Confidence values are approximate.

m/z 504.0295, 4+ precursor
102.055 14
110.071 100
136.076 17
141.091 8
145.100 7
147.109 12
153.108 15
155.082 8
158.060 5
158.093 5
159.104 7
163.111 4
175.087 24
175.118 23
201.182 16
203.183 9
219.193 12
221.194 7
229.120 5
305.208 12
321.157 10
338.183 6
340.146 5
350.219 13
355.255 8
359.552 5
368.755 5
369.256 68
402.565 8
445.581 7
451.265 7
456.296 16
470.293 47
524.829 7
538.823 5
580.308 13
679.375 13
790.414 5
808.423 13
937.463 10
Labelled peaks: 175.12 [y1], 338.18 [y2], 451.27 [y3], 580.31 [y4], 679.38 [y5], 808.42 [y6], 937.46 [y7], 369.26 [b1^2], 470.29 [b2^2], 538.82 [b3^2], 359.55 [b3^3], 402.57 [b4^3], 445.58 [b5^3], 158.09 [y1-NH3], 321.16 [y2-NH3], 790.41 [y6-H2O], 229.12 [int EV], 102.06 [immonium E], 110.07 [immonium H], 136.08 [immonium Y]
Top hit: [iTRAQ8plex]-K[iTRAQ8plex]W[Oxidation]HEEVEIYR
Match probability: 0.90
Modified residues: an iTRAQ 8-plex tag on the N-terminus, an iTRAQ 8-plex tag on K1 and oxidation on W2
Monoisotopic mass: 2012.0941 Da
Cleavages seen: 9 of 9
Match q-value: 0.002
Order not fixed by the main ion series: none

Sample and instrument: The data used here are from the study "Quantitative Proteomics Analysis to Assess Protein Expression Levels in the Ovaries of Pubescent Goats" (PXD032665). The origin of the sample is Capra hircus. Conditions of this sample: strain: Anhui white goat; material: ovary; itraq mix: prepubertal and pubertal ovaries. For digestion, trypsin was used. MS instrument: Q Exactive HF.